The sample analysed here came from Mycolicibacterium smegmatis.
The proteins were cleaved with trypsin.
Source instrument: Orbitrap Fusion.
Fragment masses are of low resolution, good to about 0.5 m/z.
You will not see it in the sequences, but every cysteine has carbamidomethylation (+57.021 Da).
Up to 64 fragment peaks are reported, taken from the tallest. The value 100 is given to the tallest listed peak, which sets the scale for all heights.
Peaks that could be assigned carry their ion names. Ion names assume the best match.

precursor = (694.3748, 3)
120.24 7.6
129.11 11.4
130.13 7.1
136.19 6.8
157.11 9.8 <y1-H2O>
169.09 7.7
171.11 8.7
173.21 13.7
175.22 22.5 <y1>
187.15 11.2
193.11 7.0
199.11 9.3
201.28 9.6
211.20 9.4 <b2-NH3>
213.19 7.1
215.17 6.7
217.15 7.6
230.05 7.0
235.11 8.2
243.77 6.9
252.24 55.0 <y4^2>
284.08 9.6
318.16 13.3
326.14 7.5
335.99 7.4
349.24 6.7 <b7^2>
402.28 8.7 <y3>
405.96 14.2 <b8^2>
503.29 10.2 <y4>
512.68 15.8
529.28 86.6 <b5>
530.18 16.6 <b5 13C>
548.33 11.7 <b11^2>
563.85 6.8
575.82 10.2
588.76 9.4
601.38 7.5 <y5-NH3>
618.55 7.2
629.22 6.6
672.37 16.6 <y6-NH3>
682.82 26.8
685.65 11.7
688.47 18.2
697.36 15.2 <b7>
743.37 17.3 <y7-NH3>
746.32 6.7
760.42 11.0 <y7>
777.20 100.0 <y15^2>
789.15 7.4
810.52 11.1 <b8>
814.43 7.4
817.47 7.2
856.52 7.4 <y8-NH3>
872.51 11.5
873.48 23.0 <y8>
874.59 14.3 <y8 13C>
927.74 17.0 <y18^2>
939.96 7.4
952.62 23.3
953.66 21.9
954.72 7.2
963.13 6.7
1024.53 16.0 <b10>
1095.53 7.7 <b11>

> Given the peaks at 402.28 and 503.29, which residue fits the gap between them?
The match is threonine (T): gap 101.01, residue mass 101.05.

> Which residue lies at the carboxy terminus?
R (arginine).

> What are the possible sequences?
ARGEDPALVDALLAADTARR (high, 99%)

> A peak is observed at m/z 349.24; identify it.
It is b7^2 at m/z 349.24: the first 7 residues (ARGEDPA), charge 2+.